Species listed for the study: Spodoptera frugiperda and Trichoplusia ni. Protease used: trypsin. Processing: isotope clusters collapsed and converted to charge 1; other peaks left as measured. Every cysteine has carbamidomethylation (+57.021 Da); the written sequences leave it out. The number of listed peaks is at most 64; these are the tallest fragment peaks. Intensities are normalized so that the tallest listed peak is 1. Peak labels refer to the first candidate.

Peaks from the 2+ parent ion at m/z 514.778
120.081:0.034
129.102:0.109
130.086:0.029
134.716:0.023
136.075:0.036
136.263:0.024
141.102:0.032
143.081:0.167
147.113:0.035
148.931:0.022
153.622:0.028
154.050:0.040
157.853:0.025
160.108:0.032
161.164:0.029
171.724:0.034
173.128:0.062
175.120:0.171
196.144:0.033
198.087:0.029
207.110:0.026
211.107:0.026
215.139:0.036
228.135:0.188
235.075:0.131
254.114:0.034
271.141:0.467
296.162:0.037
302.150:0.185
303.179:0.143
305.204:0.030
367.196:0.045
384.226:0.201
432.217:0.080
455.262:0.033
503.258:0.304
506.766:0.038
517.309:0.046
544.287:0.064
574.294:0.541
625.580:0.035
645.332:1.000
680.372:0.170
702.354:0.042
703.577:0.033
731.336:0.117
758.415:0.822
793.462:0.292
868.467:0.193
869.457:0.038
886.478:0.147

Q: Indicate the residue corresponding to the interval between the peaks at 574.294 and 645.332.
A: Taking the difference yields 71.038, in agreement with alanine (A), residue mass 71.037.

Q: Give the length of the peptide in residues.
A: A total of 9 residues.

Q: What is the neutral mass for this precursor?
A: The calculation (m/z − 1.00728) × 2 returns 1027.541 Da.

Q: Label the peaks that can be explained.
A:
mz,ion
175.120,y1 +R
303.179,y2 +Q
432.217,y3 +E
503.258,y4 +A
574.294,y5 +A
645.332,y6 +A
758.415,y7 +L
886.478,y8 +Q
143.081,b1 +(+43.01)-V
271.141,b2 +Q
384.226,b3 +L
455.262,b4 +A
868.467,y8-H2O
869.457,y8-NH3
254.114,b2-NH3
367.196,b3-NH3

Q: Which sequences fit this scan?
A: (+43.01)-VQLAAAEQR (high)

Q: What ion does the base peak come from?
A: Ion y6 is the peak at m/z 645.332: the last 6 residues (AAAEQR), charge 1+.

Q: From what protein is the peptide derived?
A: Kinesin-like protein (LOC118266680, A0A9R0EI14, Spodoptera frugiperda), residues 687 to 695; it is shared, with other genes numbering 2.

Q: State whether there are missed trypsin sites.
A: No missed sites.

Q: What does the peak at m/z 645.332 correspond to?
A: The peak at m/z 645.332 belongs to y6, i.e. the last 6 residues (AAAEQR), charge 1+.